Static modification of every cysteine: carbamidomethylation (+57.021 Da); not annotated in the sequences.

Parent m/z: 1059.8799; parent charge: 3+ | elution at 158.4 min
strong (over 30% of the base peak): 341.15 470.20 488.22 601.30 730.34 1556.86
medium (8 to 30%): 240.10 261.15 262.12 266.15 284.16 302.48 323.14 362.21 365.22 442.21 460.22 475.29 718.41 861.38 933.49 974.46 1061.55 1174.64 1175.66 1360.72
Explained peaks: 261.15 y(2), 362.21 y(3), 475.29 y(4), 718.41 y(7), 933.49 y(9), 1061.55 y(10), 1174.64 y(11), 1360.72 y(13), 1556.86 y(15), 240.10 b(2), 341.15 b(3), 488.22 b(4), 601.30 b(5), 730.34 b(6), 861.38 b(7), 974.46 b(8), 323.14 b(3)-H2O, 470.20 b(4)-H2O, 460.22 a(4), 262.12 internal NF, 266.15 internal PVS-H2O, 284.16 internal PVS
Interpretation: (pyro)-QQTFLEMIASENFVPVSVLQSQGSVLTNK (firm)
Modified residues: cyclisation to pyroglutamate on the N-terminus
Formula: C141H225N35O46S
Monoisotopic mass: 3176.6064 Da
Precursor mass error: +3.6 ppm
Share of listed intensity explained: 91%
Cleavages seen: 16 of 28
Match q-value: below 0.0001
Protein match: Serine hydroxymethyltransferase (NMQ05_05625, A0ACD4B882)
Residues the ladder does not order: Q1-Q2, A9-V14, P15-V16, S17-V18, S21-Q22, G23-V25, N28-K29

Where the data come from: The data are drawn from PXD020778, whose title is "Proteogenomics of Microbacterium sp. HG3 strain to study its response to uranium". Biological source: Microbacterium sp. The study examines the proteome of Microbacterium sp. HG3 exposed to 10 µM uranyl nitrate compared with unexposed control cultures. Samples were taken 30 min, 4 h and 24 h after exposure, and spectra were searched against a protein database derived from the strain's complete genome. Experimental condition: strain: HG3. Proteins were cut into peptides with trypsin. Instrument: Q Exactive HF.